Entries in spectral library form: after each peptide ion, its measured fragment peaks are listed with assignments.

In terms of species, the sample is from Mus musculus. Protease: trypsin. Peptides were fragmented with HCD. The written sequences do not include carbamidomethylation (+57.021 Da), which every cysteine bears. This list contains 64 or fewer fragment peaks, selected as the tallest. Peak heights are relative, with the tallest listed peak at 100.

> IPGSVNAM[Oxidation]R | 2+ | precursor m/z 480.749
110.07 6 | 112.05 17 | 120.08 16 | 127.09 5 | 129.10 13 |
130.09 3 | 136.06 47 | 136.08 3 | 141.04 3 | 147.11 3 |
152.06 2 | 155.08 13 | 158.09 2 y1-NH3 | 164.06 2 | 175.12 9 y1 |
183.15 9 a2 | 189.09 2 | 210.47 3 | 210.48 8 | 211.14 5 b2 |
223.16 3 | 224.10 2 internal-PGS-H2O | 226.12 2 | 232.08 2 | 242.11 7 internal-PGS |
250.09 2 | 251.15 2 | 295.18 2 | 303.97 3 | 312.05 10 |
313.19 2 | 323.17 2 | 329.19 2 y3-CH4SO | 330.06 5 | 341.18 3 internal-PGSV |
383.20 5 | 392.21 41 y8-CH4SO++ | 393.19 3 y3 | 412.16 2 | 415.20 10 y8-H2O++ |
424.21 100 y8++ | 443.24 5 y4-CH4SO | 448.75 3 precursor-CH4SO++ | 507.23 10 y4 | 520.25 2 |
542.31 3 y5-CH4SO | 590.76 4 | 606.30 5 y5 | 615.84 3 | 629.34 8 y6-CH4SO |
633.31 3 | 633.85 2 | 642.36 2 | 686.36 27 y7-CH4SO | 693.34 12 y6 |
699.31 2 | 710.40 5 | 732.35 2 y7-H2O | 750.36 37 y7 | 783.41 16 y8-CH4SO |
812.31 2 | 823.48 2 | 831.47 3 | 847.41 13 y8
P(correct): 0.99